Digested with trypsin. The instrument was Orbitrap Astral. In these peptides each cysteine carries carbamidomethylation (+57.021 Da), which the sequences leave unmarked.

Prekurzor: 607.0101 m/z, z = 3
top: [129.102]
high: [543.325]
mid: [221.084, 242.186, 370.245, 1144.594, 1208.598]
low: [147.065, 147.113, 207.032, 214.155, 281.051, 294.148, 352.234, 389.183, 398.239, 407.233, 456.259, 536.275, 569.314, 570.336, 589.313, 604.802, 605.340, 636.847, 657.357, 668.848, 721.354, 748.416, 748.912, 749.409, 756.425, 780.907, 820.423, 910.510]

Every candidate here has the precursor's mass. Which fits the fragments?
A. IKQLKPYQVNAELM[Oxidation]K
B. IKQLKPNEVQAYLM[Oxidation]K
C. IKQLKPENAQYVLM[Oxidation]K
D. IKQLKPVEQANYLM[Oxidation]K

The answer is A. Matched b and y ion counts: 11 for A, 8 for B, 9 for C and 8 for D.

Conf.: 99%
Identified fragments: y1 = 147.113 | y2 = 294.148 | y3 = 407.233 | y4 = 536.275 | y6 = 721.354 | y7 = 820.423 | y10 = 1208.598 | y10(2+) = 604.802 | y11(2+) = 668.848 | y14(3+) = 569.314 | b2 = 242.186 | b3 = 370.245 | y1-H2O = 129.102 | y6-CH4SO = 657.357 | y7-CH4SO = 756.425 | y10-CH4SO = 1144.594 | y11-CH4SO(2+) = 636.847 | y13-NH3(2+) = 780.907 | b3-H2O = 352.234 | internal PYQ = 389.183